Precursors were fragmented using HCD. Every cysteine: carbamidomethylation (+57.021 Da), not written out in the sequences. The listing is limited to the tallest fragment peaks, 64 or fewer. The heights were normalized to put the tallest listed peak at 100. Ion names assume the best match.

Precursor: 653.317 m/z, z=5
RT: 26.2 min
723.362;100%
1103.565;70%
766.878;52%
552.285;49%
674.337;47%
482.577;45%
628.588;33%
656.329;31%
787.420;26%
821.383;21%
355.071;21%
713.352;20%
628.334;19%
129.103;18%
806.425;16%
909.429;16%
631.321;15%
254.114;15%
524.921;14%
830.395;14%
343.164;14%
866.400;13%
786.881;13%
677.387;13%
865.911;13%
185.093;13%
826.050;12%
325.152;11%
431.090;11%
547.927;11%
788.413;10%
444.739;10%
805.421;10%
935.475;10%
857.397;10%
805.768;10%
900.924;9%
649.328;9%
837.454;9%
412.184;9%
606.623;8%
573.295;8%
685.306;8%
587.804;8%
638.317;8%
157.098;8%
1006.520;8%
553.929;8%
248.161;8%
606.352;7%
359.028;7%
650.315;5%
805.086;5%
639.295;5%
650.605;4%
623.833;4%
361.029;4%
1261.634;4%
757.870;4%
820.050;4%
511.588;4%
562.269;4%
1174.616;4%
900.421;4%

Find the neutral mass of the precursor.
3261.549 Da, found by subtracting 1.00728 from the m/z and multiplying the difference by 5.

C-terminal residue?
Lysine, symbol K.

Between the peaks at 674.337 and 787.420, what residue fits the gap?
Gap: 113.083 | Match: leucine or isoleucine (L/I) | Residue mass: 113.084

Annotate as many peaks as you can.
723.362 → y14^2
1103.565 → y10
766.878 → y15^2
552.285 → y10^2
674.337 → b6
482.577 → y14^3
656.329 → b6-H2O
787.420 → b7
821.383 → b15-H2O^2
713.352 → b13^2
129.103 → y1-H2O
806.425 → y7
909.429 → b17^2
631.321 → y12^2
524.921 → b14^3
830.395 → b15^2
343.164 → int. SASP
786.881 → b14^2
677.387 → y6
865.911 → b16^2
185.093 → int. SP
826.050 → y24^3
788.413 → y7-H2O
444.739 → b8^2
935.475 → y8
857.397 → b16-NH3^2
900.924 → b17-NH3^2
649.328 → b12^2
606.623 → b17^3
573.295 → b5
587.804 → y11^2
157.098 → int. SP-CO
1006.520 → y9
553.929 → b15^3
248.161 → y2
606.352 → y5
1261.634 → y12
757.870 → y15-H2O^2
511.588 → y15^3
1174.616 → y11
900.421 → b17-H2O^2

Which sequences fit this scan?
{"KLEDSTITGSHQQM[Oxidation]SASPSSAPAEEATEKTK": "99%"}

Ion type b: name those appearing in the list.
b5, b6, b7, b8, b12, b13, b14, b15, b16 and b17.